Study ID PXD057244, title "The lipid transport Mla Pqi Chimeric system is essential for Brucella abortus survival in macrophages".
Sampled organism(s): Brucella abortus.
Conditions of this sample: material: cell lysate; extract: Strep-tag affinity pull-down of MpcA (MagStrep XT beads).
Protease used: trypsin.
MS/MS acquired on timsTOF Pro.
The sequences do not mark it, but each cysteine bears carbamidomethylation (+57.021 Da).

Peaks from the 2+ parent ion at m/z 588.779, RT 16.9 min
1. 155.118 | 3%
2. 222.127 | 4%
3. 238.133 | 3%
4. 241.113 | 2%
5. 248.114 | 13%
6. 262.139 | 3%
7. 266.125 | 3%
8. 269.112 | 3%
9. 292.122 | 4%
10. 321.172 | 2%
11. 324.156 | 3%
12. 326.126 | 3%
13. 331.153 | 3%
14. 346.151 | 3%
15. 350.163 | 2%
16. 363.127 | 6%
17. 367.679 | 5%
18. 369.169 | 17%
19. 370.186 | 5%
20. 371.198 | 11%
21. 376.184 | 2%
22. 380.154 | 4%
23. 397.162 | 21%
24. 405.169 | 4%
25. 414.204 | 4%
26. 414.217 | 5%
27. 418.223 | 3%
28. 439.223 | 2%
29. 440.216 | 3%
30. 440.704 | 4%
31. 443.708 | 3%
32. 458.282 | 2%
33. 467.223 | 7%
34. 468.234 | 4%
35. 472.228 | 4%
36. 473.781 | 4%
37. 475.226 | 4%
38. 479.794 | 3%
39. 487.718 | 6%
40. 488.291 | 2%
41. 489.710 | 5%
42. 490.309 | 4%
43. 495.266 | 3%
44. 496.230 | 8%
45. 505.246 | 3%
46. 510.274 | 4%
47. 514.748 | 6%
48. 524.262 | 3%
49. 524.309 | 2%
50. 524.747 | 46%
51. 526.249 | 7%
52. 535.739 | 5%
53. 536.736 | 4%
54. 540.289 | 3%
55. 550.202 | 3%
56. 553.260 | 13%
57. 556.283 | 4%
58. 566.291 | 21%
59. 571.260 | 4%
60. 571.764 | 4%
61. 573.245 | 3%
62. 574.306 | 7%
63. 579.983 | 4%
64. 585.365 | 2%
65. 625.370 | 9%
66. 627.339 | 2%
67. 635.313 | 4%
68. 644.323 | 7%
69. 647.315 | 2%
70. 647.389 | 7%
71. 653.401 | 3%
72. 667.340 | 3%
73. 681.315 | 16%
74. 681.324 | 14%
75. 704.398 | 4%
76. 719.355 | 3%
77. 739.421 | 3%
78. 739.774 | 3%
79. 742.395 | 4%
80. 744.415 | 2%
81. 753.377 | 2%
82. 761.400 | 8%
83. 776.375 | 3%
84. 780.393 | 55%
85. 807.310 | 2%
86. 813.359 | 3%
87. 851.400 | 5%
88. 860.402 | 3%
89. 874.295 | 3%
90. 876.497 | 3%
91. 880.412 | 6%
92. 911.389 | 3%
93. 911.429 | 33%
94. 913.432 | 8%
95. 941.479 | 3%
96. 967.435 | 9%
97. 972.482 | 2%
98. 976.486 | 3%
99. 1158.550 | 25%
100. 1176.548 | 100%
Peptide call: AGHMVDVYER
ID confidence: very strong, 99%
PTMs: none
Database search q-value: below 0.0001
Source protein: GltD, glutamate synthase, small subunit (gltD, Q57A28)
Precursor neutral mass: 1175.543 Da
Fragment annotation: 467.223 = y3, 566.291 = y4, 681.324 = y5, 780.393 = y6, 911.429 = y7, 524.747 = y8(2+), 553.260 = y9(2+), 266.125 = b3, 397.162 = b4, 496.230 = b5, 248.114 = b3-H2O, 238.133 = a3, 369.169 = a4, 1176.548 = parent, 326.126 = internal-GHM